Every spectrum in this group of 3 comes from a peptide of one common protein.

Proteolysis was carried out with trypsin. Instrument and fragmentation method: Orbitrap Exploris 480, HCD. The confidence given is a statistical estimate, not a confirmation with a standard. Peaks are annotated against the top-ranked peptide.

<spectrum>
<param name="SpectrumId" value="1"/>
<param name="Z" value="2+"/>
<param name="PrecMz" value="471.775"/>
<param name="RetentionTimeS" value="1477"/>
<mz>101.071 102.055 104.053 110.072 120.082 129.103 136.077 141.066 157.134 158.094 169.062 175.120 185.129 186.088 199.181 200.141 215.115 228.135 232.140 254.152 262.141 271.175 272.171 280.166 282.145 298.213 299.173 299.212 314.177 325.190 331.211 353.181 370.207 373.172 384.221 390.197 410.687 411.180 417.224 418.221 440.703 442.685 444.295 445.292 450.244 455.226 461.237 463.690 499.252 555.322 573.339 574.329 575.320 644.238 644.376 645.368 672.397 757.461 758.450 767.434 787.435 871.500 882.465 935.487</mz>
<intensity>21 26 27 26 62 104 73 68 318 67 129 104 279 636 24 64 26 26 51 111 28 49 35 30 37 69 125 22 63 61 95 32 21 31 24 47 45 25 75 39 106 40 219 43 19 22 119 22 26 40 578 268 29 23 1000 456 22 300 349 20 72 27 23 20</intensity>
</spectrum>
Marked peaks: 175.120 y(1); 232.140 y(2); 331.211 y(3); 444.295 y(4); 573.339 y(5); 644.376 y(6); 757.461 y(7); 871.500 y(8); 186.088 b(2); 299.173 b(3); 370.207 b(4); 499.252 b(5); 215.115 y(2)-NH3; 555.322 y(5)-H2O; 169.062 b(2)-NH3; 282.145 b(3)-NH3; 353.181 b(4)-NH3; 158.094 a(2); 271.175 a(3); 200.141 int NI-CO; 228.135 int NI; 102.055 Imm-E
Peptide: ANIAEIVGR
Conf.: 0.99
Looks chimeric with: ALLALAQDK (2+), giving 185.129 b(2); 262.141 y(2); 298.213 b(3); 390.197 y(3); 461.237 y(4); 758.450 y(7)

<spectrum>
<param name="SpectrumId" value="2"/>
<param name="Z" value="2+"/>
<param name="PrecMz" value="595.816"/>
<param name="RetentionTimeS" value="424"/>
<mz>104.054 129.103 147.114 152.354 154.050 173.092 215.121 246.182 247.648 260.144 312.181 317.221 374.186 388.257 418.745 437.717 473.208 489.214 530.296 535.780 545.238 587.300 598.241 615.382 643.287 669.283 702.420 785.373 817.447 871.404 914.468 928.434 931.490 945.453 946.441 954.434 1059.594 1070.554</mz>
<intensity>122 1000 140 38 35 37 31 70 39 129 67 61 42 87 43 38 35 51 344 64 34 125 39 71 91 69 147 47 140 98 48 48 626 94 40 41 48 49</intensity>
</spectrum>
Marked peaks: 147.114 y(1); 246.182 y(2); 317.221 y(3); 388.257 y(4); 615.382 y(7); 702.420 y(8); 817.447 y(9); 931.490 y(10); 1059.594 y(11); 530.296 y(11)++; 260.144 b(2); 374.186 b(3); 489.214 b(4); 945.453 b(10); 129.103 y(1)-H2O; 914.468 y(10)-NH3; 785.373 b(8)-H2O; 928.434 b(10)-NH3; 587.300 parent-NH3++; 104.054 Imm-M
Peptide: MKNDSGAVAAVK
Conf.: 0.99

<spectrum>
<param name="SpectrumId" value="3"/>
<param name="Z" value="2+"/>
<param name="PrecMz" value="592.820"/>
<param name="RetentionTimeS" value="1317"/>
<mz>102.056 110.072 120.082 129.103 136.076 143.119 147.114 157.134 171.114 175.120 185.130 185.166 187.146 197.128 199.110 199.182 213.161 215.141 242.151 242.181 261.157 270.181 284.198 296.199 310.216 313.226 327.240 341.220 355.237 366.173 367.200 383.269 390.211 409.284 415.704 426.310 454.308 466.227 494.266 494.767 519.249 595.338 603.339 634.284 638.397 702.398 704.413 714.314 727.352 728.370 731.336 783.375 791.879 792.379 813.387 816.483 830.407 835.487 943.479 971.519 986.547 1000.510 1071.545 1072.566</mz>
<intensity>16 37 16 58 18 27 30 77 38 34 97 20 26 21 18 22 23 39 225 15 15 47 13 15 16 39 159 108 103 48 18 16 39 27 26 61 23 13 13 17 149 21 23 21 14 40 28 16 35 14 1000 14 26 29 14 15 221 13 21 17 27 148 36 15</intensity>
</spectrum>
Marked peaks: 175.120 y(1); 390.211 y(4); 519.249 y(5); 634.284 y(6); 731.336 y(7); 366.173 y(7)++; 830.407 y(8); 415.704 y(8)++; 943.479 y(9); 1000.510 y(10); 1071.545 y(11); 185.130 b(2); 242.151 b(3); 355.237 b(4); 454.308 b(5); 714.314 y(7)-NH3; 813.387 y(8)-NH3; 157.134 a(2); 327.240 a(4); 426.310 a(5); 143.119 int GL-CO; 171.114 int GL; 185.166 int LV-CO; 197.128 int VP; 213.161 int LV; 270.181 int GLV; 310.216 int LVP; 341.220 int AGLV; 102.056 Imm-E
Peptide: LAGLVPDESGAR
Conf.: 0.99

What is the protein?
DNA primase (dnaG, A0A4P6HQK6, Solidesulfovibrio carbinolicus).

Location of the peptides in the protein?
MKNDSGAVAAVK (1-12), ANIAEIVGR (15-23), LAGLVPDESGAR (487-498).

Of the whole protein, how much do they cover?
Sequence coverage is 6% (33 of 576 residues).